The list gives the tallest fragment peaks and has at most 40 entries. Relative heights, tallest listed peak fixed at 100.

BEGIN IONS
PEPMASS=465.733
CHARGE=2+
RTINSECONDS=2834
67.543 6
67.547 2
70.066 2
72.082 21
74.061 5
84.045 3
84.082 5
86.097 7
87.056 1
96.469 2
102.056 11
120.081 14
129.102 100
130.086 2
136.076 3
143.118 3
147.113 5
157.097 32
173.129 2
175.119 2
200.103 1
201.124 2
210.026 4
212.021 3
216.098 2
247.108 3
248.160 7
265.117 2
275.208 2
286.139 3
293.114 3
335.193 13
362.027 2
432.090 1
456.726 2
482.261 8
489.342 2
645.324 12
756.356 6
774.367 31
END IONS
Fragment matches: {"72.082": "Imm-V", "74.061": "Imm-T", "84.045": "Imm-E-H2O", "84.082": "Imm-K-NH3", "102.056": "Imm-E", "120.081": "Imm-F", "129.102": "a2", "130.086": "y1-NH3", "136.076": "Imm-Y", "147.113": "y1", "157.097": "b2", "248.160": "y2", "265.117": "internal EY-CO", "286.139": "b3", "293.114": "internal EY", "335.193": "y3", "456.726": "prec-H2O^2", "482.261": "y4", "645.324": "y5", "756.356": "y6-H2O", "774.367": "y6"}
Sequence: GVEYFSTK (almost certain)
Mods: none
Elemental formula: C43H63N9O14
Calculated mass: 929.4494 Da
Share of listed intensity explained: 86%
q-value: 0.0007
From protein: Phosphorylase b kinase regulatory subunit (WBGene00109427, A0A2A6D386)
Taxon: Pristionchus pacificus
Observed mass: 929.451 Da

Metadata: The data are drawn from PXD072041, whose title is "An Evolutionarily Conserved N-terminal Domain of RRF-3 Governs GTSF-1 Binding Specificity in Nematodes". The study's record names Caenorhabditis briggsae and Pristionchus pacificus. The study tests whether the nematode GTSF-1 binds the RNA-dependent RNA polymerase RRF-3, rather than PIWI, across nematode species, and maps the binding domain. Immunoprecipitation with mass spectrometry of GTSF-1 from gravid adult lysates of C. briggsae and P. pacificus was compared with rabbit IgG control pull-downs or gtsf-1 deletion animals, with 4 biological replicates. Protein cleavage by trypsin. Acquired on Q Exactive Plus with HCD.